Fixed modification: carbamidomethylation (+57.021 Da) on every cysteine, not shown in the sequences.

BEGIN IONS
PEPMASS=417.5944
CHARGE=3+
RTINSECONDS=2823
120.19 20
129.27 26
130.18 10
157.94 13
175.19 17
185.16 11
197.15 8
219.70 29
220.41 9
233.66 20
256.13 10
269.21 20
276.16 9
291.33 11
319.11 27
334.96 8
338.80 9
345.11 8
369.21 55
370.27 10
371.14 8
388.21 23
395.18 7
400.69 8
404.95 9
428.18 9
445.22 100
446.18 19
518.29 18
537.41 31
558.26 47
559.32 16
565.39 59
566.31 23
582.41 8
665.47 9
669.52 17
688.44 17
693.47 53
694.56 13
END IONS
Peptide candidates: {"VRLPVQLGGGVR": 0.99}
Modifications: none
Chemical formula: C55H99N19O14
Precursor mass error: -0.4 ppm
Intensity explained: 63%
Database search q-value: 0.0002
Organism: Methylorubrum extorquens
Observed mass: 1249.761 Da
Stretches of unproven order: V1-R2, G9-V11
Assigned peaks: 175.19 y1 | 185.16 b3++ | 233.66 b4++ | 256.13 b2 | 369.21 b3 | 370.27 b3 M+1 | 388.21 y4 | 428.18 y5-NH3 | 445.22 y5 | 446.18 y5 M+1 | 537.41 a5 | 558.26 y6 | 559.32 y6 M+1 | 565.39 b5 | 566.31 b5 M+1 | 693.47 b6 | 694.56 b6 M+1

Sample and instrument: The biological material was derived from Methylorubrum extorquens PA1. Sample details: strain: PA1; material: bacterial cells. The digest was prepared with trypsin. The spectra come from Orbitrap Fusion, and fragmentation was by HCD. Fragment masses are of low resolution, good to about 0.5 m/z.